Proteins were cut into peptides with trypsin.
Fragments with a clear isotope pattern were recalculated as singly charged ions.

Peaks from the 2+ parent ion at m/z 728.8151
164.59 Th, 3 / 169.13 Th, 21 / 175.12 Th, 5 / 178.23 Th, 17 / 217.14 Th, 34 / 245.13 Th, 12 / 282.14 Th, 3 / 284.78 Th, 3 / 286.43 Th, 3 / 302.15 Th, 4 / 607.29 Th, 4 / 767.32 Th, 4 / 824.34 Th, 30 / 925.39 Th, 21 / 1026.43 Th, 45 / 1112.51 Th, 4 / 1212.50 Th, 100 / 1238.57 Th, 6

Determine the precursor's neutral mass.
Applying (m/z − 1.00728) × 2 yields 1455.616 Da.

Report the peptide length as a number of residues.
13 residues in total.

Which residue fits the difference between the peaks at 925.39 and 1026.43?
Subtraction gives 101.04, which matches the residue mass of threonine (T) (101.05).

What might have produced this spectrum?
  IMGETTGC(cam)TAMER (prob. 0.99)

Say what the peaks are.
y1 175.12
y5 607.29
y6 767.32
y7 824.34
y8 925.39
y9 1026.43
y11 1212.50
b2 245.13
b3 302.15
a2 217.14

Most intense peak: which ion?
m/z 1212.50 is due to y11, that is, the last 11 residues (GETTGCTAMER), charge 1+.

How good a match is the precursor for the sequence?
A theoretical m/z of 728.8151 puts the error at 0.0 ppm.

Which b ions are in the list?
b2 and b3.

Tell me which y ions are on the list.
y1, y5, y6, y7, y8, y9 and y11.